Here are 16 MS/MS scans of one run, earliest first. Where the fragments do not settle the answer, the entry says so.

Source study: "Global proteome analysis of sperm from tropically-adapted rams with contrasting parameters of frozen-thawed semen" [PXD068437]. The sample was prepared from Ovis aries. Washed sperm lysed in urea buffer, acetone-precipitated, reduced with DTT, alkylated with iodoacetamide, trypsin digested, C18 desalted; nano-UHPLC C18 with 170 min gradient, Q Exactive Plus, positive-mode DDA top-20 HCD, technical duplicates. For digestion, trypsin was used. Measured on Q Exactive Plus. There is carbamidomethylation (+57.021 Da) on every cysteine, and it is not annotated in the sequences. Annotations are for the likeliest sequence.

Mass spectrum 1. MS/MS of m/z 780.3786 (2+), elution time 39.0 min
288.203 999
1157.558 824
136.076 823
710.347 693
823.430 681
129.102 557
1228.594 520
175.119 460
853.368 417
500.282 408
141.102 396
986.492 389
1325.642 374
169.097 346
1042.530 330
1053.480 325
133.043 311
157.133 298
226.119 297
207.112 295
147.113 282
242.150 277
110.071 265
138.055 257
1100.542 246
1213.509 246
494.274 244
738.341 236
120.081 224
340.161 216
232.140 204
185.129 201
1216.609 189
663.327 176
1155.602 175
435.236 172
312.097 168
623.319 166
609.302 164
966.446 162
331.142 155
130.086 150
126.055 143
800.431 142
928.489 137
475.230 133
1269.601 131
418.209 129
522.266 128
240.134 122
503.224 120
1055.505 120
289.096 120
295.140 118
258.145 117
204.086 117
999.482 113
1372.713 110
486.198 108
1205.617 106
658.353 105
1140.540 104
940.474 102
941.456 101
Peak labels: {"y1": 175.119, "y3": 435.236, "y4": 522.266, "y5": 623.319, "y6": 710.347, "y7": 823.430, "y8": 986.492, "y9": 1100.542, "y10": 1157.558, "y11": 1228.594, "y12": 1325.642, "y12++": 663.327, "y3-NH3": 418.209, "y10-NH3": 1140.540, "a2": 207.112, "PAG internal": 226.119, "APA internal": 240.134, "PAGN internal": 340.161, "PAGNY internal": 503.224, "Imm-Y": 136.076}
Best candidate: YAPAGNYLSTSPYR (0.99)
Cleavages seen: 11 of 13; Cleavage: one end was not made by the enzyme

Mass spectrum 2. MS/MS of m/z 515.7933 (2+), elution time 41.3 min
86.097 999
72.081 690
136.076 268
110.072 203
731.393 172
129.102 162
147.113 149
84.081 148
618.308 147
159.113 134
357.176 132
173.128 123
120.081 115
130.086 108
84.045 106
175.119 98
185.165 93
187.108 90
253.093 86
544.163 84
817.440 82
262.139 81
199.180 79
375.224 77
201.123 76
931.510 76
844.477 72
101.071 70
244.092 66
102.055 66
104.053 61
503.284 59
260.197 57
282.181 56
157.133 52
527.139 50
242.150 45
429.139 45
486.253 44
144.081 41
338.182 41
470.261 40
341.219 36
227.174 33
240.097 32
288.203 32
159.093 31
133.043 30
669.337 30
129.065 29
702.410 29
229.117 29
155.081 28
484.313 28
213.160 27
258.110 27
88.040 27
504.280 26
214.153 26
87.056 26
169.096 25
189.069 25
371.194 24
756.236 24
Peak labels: {"y1": 147.113, "y2": 262.139, "y3": 375.224, "y4": 503.284, "y5": 618.308, "y6": 731.393, "y7": 844.477, "y8": 931.510, "b2": 187.108, "y1-H2O": 129.102, "y1-NH3": 130.086, "y4-NH3": 486.253, "b2-H2O": 169.096, "b3-H2O": 282.181, "a2": 159.113, "SI-CO internal": 173.128, "II-CO internal": 199.180, "SI internal": 201.123, "QI-CO internal": 214.153, "II internal": 227.174, "ID internal": 229.117, "QI internal": 242.150, "DQ internal": 244.092, "IDQ internal": 357.176, "IIDQ internal": 470.261, "Imm-V": 72.081, "Imm-Q-NH3": 84.045, "Imm-K-NH3": 84.081, "Imm-L/I": 86.097, "Imm-D": 88.040, "Imm-Q": 101.071}
Best candidate: VSIIDQIDK (0.99)
Cleavages seen: 8 of 8; Cleavage: one end was not made by the enzyme

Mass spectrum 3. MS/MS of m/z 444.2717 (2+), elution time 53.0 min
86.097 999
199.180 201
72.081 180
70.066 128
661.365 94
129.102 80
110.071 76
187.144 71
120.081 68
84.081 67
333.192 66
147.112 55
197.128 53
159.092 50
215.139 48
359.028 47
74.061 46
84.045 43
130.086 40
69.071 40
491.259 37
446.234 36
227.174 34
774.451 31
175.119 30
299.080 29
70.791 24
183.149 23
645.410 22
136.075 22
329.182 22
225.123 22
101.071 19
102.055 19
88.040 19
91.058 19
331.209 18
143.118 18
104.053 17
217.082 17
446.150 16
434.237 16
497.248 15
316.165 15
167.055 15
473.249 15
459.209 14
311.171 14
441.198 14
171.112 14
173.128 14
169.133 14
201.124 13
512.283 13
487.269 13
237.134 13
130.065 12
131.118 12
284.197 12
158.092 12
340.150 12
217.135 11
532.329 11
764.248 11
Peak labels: {"y1": 147.112, "y2": 333.192, "y3": 434.237, "y4": 491.259, "y6": 661.365, "y7": 774.451, "b2": 227.174, "b3": 284.197, "y1-H2O": 129.102, "y1-NH3": 130.086, "y2-NH3": 316.165, "y4-H2O": 473.249, "a2": 199.180, "LG-CO internal": 143.118, "LG internal": 171.112, "GLGT internal": 329.182, "Imm-T": 74.061, "Imm-K-NH3": 84.081, "Imm-L/I": 86.097, "Imm-W": 159.092}
Best candidate: ILGLGTWK (0.98)
Cleavages seen: 7 of 7; Cleavage: one end was not made by the enzyme

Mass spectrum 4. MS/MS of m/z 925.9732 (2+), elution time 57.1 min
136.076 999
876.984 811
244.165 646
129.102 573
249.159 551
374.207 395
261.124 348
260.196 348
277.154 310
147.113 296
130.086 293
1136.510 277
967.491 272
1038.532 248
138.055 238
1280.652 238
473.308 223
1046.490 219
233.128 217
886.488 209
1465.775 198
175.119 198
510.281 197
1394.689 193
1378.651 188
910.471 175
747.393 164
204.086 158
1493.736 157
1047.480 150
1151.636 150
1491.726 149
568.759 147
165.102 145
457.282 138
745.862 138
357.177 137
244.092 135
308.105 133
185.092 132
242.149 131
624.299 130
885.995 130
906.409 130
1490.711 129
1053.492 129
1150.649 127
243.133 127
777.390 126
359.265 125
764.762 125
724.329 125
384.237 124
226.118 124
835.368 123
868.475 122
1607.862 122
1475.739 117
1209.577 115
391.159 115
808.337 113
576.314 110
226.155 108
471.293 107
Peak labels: {"y1": 147.113, "y2": 260.196, "y3": 359.265, "y4": 473.308, "b3": 384.237, "b7": 808.337, "b10": 1136.510, "b10++": 568.759, "b12": 1378.651, "y1-H2O": 129.102, "y1-NH3": 130.086, "b5-H3PO4": 510.281, "b9-H3PO4": 910.471, "b10-H3PO4": 1038.532, "b11-H3PO4++": 576.314, "b12-H3PO4": 1280.652, "b13-H3PO4": 1394.689, "b14-H3PO4++": 747.393, "parent-H3PO4++": 876.984, "LEN internal": 357.177}
Best candidate: NLRGS[Phospho]AESLQLENVLK (0.95)
Cleavages seen: 7 of 15

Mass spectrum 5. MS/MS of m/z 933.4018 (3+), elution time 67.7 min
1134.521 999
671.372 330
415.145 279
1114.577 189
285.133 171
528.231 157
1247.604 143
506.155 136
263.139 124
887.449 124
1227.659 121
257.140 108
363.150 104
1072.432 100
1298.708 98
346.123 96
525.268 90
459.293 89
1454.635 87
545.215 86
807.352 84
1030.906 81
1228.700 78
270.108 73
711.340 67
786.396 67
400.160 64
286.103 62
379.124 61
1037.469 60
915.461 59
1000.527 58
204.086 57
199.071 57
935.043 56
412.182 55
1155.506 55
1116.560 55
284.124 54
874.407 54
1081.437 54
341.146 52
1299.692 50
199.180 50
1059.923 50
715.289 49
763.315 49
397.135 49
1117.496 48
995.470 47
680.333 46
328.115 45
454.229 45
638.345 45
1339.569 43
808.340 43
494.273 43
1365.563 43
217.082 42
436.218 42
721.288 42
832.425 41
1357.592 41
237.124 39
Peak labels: {"y2": 237.124, "b2": 285.133, "b3": 400.160, "b12": 1365.563, "b19++": 1030.906, "b20++": 1081.437, "y19-H2O++": 1037.469, "b20-H2O++": 1072.432, "a2": 257.140}
Best candidate: HFDGSYSTFGEHHGNSEGNTWLTAF (0.80)

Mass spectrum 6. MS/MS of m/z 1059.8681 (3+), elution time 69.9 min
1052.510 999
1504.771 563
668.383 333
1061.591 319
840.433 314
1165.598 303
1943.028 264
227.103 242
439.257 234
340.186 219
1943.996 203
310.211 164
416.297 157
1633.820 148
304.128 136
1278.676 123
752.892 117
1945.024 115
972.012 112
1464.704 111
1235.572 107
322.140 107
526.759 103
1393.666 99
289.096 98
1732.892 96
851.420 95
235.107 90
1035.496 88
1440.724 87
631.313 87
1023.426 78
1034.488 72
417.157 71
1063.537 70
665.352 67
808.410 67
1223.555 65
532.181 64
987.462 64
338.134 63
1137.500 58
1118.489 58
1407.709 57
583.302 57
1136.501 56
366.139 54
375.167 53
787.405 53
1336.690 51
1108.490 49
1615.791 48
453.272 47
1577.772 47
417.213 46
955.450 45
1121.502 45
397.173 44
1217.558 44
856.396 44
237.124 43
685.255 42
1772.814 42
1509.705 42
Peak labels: {"y3": 416.297, "y5": 668.383, "y7": 840.433, "y8": 955.450, "y9": 1052.510, "y9++": 526.759, "y10": 1165.598, "y10++": 583.302, "y11": 1278.676, "y12": 1407.709, "y13": 1504.771, "y13++": 752.892, "y14": 1633.820, "y15": 1732.892, "y17": 1943.028, "y17++": 972.012, "b2": 235.107, "b3": 322.140, "b9": 1023.426, "b10": 1136.501, "b11": 1235.572, "y9-H2O": 1034.488, "y9-NH3": 1035.496, "y14-H2O": 1615.791, "y14-H2O++": 808.410, "b3-H2O": 304.128, "b4-H2O": 417.213, "b10-H2O": 1118.489, "b11-H2O": 1217.558, "EP internal": 227.103, "CQ internal": 289.096, "IVP internal": 310.211, "PEI internal": 340.186, "CQQ internal": 417.157, "PIVE internal": 439.257, "PEIL internal": 453.272, "CQQN[Deamidated] internal": 532.181, "PIVEPE internal": 665.352, "b10 isotope": 1137.500}
Best candidate: YASICQQN[Deamidated]GIVPIVEPEILPDGDHDLKR (0.85); YASICQ[Deamidated]QNGIVPIVEPEILPDGDHDLKR (0.05); YASICQQ[Deamidated]NGIVPIVEPEILPDGDHDLKR (0.05)
Positional isomers that this scan does not fully resolve.
Cleavages seen: 16 of 27

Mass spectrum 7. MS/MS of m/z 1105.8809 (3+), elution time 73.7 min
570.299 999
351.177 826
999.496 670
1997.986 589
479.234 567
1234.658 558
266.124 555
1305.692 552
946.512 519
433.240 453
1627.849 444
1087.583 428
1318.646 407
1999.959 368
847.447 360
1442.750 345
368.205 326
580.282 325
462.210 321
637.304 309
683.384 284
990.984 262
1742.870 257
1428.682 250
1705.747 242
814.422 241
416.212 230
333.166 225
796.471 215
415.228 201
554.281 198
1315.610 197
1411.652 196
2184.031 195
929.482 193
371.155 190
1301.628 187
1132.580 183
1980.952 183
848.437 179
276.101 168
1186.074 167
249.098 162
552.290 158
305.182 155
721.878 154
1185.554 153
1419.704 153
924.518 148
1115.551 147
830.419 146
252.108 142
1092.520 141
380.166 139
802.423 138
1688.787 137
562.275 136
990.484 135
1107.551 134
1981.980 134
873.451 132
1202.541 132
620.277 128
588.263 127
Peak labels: {"y3": 305.182, "y4": 433.240, "y5": 570.299, "y6": 683.384, "y7": 796.471, "y8": 924.518, "y9": 1087.583, "y10": 1234.658, "y11": 1305.692, "y12": 1442.750, "y12++": 721.878, "y14": 1627.849, "y14++": 814.422, "y15": 1742.870, "y18": 1997.986, "y18++": 999.496, "y20": 2184.031, "y20++": 1092.520, "y21++": 1185.554, "b3": 351.177, "b4": 479.234, "b5": 580.282, "b6": 637.304, "b8": 847.447, "b9": 946.512, "b10": 1132.580, "b12": 1318.646, "b16": 1688.787, "y4-H2O": 415.228, "y4-NH3": 416.212, "y5-H2O": 552.290, "y18-NH3": 1980.952, "y18-H2O++": 990.484, "y18-NH3++": 990.984, "b3-H2O": 333.166, "b4-NH3": 462.210, "b5-H2O": 562.275, "b6-NH3": 620.277, "b8-NH3": 830.419, "b9-NH3": 929.482, "b10-NH3": 1115.551, "b12-NH3": 1301.628, "NH internal": 252.108, "HQ internal": 266.124, "PGTN[Deamidated] internal": 371.155, "NHQ internal": 380.166}
Best candidate: VNHQTGPIVWGEPGTN[Deamidated]GQHAFYQLIHQGTK (0.98)
Cleavages seen: 20 of 29

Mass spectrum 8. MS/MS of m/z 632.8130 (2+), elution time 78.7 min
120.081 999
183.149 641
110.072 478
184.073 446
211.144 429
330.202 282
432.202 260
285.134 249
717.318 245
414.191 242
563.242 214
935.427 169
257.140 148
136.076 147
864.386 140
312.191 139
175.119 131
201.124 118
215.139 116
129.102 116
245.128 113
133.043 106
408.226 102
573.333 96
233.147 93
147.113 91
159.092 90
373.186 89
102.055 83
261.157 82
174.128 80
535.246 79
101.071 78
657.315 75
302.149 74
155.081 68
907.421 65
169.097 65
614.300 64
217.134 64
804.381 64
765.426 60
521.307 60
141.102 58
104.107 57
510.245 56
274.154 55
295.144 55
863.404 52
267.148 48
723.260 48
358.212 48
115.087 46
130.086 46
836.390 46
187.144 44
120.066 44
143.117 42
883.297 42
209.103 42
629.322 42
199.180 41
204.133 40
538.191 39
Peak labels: {"y1": 120.066, "y2": 233.147, "y3": 330.202, "b2": 285.134, "b3": 432.202, "b4": 563.242, "b6": 717.318, "b7": 864.386, "b8": 935.427, "y1-H2O": 102.055, "y2-H2O": 215.139, "y3-H2O": 312.191, "b3-H2O": 414.191, "a2": 257.140, "a4": 535.246, "a7": 836.390, "a8": 907.421, "AP-CO internal": 141.102, "PG internal": 155.081, "AP internal": 169.097, "PL-CO internal": 183.149, "PL internal": 211.144, "FF-CO internal": 267.148, "FF internal": 295.144, "PGF internal": 302.149, "PGFA internal": 373.186, "Imm-H": 110.072, "Imm-F": 120.081}
Best candidate: HFFMPGFAPLT (0.99)
Cleavages seen: 8 of 10; Cleavage: one end was not made by the enzyme

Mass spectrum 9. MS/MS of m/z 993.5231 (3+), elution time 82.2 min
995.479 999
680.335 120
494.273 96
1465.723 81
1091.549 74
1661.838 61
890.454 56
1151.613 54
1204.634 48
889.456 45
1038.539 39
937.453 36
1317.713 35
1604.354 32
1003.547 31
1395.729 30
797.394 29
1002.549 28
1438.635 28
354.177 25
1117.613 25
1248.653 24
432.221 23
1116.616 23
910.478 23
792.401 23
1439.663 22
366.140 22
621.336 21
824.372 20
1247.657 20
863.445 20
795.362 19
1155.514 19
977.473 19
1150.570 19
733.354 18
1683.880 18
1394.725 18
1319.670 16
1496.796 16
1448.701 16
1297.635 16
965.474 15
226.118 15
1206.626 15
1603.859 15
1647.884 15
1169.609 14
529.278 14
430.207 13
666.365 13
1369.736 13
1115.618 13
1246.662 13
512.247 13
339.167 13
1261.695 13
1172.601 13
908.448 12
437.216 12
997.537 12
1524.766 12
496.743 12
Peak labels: {"y9": 824.372, "y10": 937.453, "y12": 1150.570, "y13": 1297.635, "y15": 1465.723, "y15++": 733.354, "y17": 1661.838, "b4": 437.216, "b6": 621.336, "b8": 792.401, "b9": 863.445, "b9++": 432.221, "b10++": 496.743, "b11": 1091.549, "b12": 1204.634, "b13": 1317.713, "y2-H2O": 226.118, "y4-H2O": 354.177, "y15-NH3": 1448.701, "y25-NH3++": 1206.626, "b15-NH3": 1496.796, "PAFN internal": 430.207, "PAFNV internal": 529.278}
Best candidate: HIADLAGNAEVILPVPAFNVINGGSHAGN[Ammonia-loss]K (0.30); HIADLAGNAEVILPVPAFNVIN[Ammonia-loss]GGSHAGNK (0.10)
Positional isomers that this scan does not fully resolve.

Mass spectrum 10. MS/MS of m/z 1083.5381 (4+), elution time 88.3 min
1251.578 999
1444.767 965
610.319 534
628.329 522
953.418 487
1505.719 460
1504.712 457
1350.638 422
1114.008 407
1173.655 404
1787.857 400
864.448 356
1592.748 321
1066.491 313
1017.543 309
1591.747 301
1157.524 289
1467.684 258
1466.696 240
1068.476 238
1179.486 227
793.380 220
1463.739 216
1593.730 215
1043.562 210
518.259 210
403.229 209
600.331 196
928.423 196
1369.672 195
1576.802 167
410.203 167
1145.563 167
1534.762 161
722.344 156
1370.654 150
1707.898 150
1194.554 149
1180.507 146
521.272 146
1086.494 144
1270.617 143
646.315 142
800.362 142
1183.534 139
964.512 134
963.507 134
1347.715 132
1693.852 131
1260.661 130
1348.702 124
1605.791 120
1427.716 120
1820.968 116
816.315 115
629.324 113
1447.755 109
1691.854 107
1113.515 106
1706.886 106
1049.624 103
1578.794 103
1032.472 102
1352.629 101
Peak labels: {"y4": 521.272, "y7": 864.448, "y8": 963.507, "y10": 1173.655, "y11": 1260.661, "y12": 1347.715, "y13": 1444.767, "b8": 816.315, "b11": 1179.486, "b34+++": 1270.617, "y13-NH3": 1427.716, "b24-H2O++": 1370.654, "y8 isotope": 964.512}
Best candidate: APEGMSNESYIWDLEN[Deamidated]PNRPEITLKPSSPLVTLEYNPK selected as M+1 (0.30); APEGMSNESYIWDLENPN[Deamidated]RPEITLKPSSPLVTLEYNPK selected as M+1 (0.25)

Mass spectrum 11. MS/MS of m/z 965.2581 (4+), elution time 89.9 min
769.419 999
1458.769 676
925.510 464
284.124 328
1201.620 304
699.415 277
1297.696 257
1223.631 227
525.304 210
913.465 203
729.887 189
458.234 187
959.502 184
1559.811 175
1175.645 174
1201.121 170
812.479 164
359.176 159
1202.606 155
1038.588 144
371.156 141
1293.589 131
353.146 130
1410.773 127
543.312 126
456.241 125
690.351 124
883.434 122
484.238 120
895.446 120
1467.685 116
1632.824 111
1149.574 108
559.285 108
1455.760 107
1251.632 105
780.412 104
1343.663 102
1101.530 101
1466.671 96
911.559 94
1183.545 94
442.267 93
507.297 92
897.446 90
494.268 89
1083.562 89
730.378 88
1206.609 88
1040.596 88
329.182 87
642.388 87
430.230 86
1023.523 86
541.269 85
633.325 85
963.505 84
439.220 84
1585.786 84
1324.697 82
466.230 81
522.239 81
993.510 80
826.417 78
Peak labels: {"y4": 458.234, "y5": 559.285, "y7": 769.419, "y9": 925.510, "y10": 1038.588, "y11": 1175.645, "y14": 1458.769, "y14++": 729.887, "y15": 1559.811, "y15++": 780.412, "y19++": 959.502, "y24++": 1201.121, "y25++": 1251.632, "b4": 329.182, "b5": 442.267, "b6": 543.312, "b9": 826.417, "b10": 913.465, "b12": 1083.562, "b16": 1455.760, "y5-H2O": 541.269, "b6-H2O": 525.304, "b10-H2O": 895.446, "b14-H2O": 1223.631, "PAD internal": 284.124, "PADS internal": 371.156, "PADSL internal": 484.238, "y24++ isotope": 1201.620}
Best candidate: LGASLTPADSLGASLTPADSLGTSLTPADHLGVPLTPADR selected as M+2 (0.90)
Cleavages seen: 17 of 39

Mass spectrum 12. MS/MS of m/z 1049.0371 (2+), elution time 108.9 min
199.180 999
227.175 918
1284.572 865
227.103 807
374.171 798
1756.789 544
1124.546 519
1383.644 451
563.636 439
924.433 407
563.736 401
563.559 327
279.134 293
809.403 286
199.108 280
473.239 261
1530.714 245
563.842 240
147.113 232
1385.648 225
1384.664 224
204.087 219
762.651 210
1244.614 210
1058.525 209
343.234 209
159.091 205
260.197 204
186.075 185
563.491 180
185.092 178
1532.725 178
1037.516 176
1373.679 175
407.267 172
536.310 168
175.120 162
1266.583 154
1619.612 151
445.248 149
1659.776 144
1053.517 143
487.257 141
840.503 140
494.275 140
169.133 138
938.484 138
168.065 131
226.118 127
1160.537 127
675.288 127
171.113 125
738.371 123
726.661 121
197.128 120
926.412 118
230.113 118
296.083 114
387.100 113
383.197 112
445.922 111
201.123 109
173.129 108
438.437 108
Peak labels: {"y1": 147.113, "y2": 260.197, "y3": 407.267, "y4": 536.310, "y6": 738.371, "y7": 809.403, "y8": 924.433, "y9": 1037.516, "y10": 1124.546, "y11": 1284.572, "y12": 1383.644, "y13": 1530.714, "y14": 1659.776, "y15": 1756.789, "b2": 227.175, "y11-H2O": 1266.583, "a2": 199.180, "SL-CO internal": 173.129, "PE-CO internal": 199.108, "SL internal": 201.123, "PE internal": 227.103, "PEF internal": 374.171, "PEFV internal": 473.239, "IPEF internal": 487.257}
Best candidate: LIIPEFVCSLDASDEFLK selected as M+1 (0.99)
Cleavages seen: 15 of 17

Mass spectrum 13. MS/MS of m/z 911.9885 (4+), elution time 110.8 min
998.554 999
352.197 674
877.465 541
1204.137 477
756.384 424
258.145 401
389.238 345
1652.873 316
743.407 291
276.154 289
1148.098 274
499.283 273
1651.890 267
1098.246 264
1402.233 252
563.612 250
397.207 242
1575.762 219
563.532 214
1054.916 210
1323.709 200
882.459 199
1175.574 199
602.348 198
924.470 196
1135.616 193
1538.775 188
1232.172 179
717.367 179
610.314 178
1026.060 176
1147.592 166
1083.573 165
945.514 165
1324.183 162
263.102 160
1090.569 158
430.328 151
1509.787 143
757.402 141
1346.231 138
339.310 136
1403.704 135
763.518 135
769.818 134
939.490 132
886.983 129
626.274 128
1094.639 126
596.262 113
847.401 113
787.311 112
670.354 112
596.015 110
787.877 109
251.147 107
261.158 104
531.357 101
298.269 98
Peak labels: {"y2": 276.154, "y3": 389.238, "y5": 602.348, "y6": 717.367, "y9": 998.554, "y15++": 877.465, "y28+++": 1054.916, "y30+++": 1135.616, "b3": 352.197, "b5": 596.262, "b17++": 945.514, "b23+++": 882.459, "y2-H2O": 258.145, "LDPA internal": 397.207, "PALDNV internal": 610.314}
Best candidate: THLEDSLSLGRPLLIEDIREELDPALDNVLEK selected as M+2 (0.90)
Cleavages seen: 10 of 31

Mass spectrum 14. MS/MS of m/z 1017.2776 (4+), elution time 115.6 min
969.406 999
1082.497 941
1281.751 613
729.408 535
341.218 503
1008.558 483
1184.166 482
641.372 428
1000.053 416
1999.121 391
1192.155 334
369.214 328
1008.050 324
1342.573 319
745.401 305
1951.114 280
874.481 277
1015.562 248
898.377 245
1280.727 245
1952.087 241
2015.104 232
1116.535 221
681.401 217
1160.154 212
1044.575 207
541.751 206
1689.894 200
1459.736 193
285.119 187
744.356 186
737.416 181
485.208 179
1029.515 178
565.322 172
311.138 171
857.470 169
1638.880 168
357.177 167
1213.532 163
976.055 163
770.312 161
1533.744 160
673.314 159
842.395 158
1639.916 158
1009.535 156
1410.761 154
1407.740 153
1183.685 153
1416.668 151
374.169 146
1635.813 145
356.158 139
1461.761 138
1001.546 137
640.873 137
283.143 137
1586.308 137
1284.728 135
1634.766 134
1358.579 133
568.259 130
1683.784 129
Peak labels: {"y6": 729.408, "y11": 1284.728, "y14": 1689.894, "y17": 1999.121, "y17++": 1000.053, "y21++": 1192.155, "b5": 568.259, "b7": 770.312, "b8": 898.377, "b9": 969.406, "b9++": 485.208, "b10": 1082.497, "b10++": 541.751, "b11": 1213.532, "b12": 1342.573, "LNL internal": 341.218, "ELN internal": 357.177, "TGIP internal": 369.214}
Best candidate: HLEGMSDQAIMELNLP[Oxidation]TGIPIVYELDQALKPTKPMR selected as M+1 (0.45); HLEGMSDQAIM[Oxidation]ELNLPTGIPIVYELDQALKPTKPMR selected as M+1 (0.30); HLEGMSDQAIMELNLPTGIP[Oxidation]IVYELDQALKPTKPMR selected as M+1 (0.10)
Positional isomers that this scan does not fully resolve.

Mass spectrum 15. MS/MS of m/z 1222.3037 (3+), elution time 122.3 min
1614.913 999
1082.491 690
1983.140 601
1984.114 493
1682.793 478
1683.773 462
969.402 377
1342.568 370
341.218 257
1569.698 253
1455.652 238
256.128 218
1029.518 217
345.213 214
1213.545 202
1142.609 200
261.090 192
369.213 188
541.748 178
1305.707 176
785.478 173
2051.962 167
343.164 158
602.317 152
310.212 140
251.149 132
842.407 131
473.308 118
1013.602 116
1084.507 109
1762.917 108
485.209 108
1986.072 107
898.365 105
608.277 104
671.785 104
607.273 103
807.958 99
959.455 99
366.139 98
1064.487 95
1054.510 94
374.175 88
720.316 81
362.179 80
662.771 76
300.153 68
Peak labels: {"y3": 345.213, "y4": 473.308, "y7": 785.478, "y9": 1013.602, "y11": 1305.707, "y14": 1614.913, "y14++": 807.958, "y18": 1983.140, "b2": 251.149, "b8": 898.365, "b9": 969.402, "b9++": 485.209, "b10": 1082.491, "b10++": 541.748, "b11": 1213.545, "b11++": 607.273, "b12": 1342.568, "b12++": 671.785, "b13": 1455.652, "b14": 1569.698, "b15": 1682.793, "b3-H2O": 362.179, "b10-H2O": 1064.487, "PTG internal": 256.128, "ME internal": 261.090, "LEG internal": 300.153, "PIV internal": 310.212, "LNL internal": 341.218, "LPTG internal": 369.213, "IME internal": 374.175, "PIVYE internal": 602.317}
Best candidate: HLEGMSDQAIMELNLPTGIPIVYELDQALKPTK (0.90)
Cleavages seen: 15 of 32

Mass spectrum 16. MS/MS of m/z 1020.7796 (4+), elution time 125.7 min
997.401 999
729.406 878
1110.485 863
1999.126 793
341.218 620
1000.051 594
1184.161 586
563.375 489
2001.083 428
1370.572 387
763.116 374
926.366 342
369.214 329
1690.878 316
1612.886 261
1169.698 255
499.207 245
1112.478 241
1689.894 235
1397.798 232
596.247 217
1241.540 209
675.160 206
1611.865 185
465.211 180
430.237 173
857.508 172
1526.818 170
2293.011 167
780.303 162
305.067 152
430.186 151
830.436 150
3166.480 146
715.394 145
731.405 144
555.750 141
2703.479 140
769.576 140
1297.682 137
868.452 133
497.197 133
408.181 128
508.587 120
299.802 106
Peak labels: {"y6": 729.406, "y7": 857.508, "y10": 1169.698, "y12": 1397.798, "y13": 1526.818, "y14": 1689.894, "y17": 1999.126, "y17++": 1000.051, "y21++": 1184.161, "QVI internal": 341.218, "LPTG internal": 369.214}
Best candidate: HLEGMSDQVIMELN[Deamidated]LPTGIPIVYELDQALKPTKPMR selected as M+2 (0.45); HLEGMSDQ[Deamidated]VIMELNLPTGIPIVYELDQALKPTKPMR selected as M+2 (0.10); HLEGMSDQVIMELNLPTGIPIVYELDQALKPTKPMR selected as M+3 (0.05)
Deamidation and a 13C precursor both add about 1 Da.